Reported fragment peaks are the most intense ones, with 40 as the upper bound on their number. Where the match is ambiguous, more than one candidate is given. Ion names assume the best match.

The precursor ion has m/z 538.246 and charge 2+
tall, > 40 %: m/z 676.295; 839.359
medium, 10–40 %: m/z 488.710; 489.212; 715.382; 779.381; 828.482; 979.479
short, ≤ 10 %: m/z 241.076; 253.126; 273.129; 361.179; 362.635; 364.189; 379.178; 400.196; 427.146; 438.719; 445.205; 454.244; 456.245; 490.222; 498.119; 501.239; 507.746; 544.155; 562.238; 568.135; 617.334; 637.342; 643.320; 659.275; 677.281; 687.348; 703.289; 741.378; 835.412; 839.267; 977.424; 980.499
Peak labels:
y3 +EGR	361.179
y4 +E	490.222
y5 +W	676.295
y6 +Y	839.359
y7²⁺ +H	488.710
b3 +VHY	400.196
y5-NH3	659.275
Rank 1: VHYWEEGR [0.99]
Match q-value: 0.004

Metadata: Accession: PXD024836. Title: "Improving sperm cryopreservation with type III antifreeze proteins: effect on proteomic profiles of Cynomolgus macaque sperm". Sample details: organism: Macaca fascicularis; material: sperm. Enzyme: trypsin. The instrument was timsTOF Pro.